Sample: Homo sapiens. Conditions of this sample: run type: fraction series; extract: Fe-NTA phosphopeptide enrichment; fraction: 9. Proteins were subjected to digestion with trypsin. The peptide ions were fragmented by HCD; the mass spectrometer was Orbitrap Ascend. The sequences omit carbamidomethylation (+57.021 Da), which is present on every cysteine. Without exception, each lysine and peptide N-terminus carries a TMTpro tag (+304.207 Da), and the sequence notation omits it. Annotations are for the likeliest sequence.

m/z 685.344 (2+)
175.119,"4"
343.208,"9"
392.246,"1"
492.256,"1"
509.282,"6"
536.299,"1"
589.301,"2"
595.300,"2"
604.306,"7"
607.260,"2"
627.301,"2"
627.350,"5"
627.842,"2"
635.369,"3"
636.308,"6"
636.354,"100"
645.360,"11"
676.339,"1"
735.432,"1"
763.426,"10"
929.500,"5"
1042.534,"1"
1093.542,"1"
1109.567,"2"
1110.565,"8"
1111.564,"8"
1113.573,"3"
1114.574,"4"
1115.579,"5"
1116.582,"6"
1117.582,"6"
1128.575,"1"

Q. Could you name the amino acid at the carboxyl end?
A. Arginine, written R.

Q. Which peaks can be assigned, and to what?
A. y1 +R = 175.12, y3 +PA = 343.21, y5 +PS[+79.9663] = 607.26, b1 +S = 392.25, b3 +SG = 536.30, b4 +V = 635.37, b5 +Q = 763.43, y5-H3PO4 = 509.28, b7-H3PO4 = 929.50, a5 = 735.43, prec-H3PO4^2 = 636.35, prec-H2O^2 = 676.34

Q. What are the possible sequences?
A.
* SSGVQPS[+79.9663]PAR - 0.99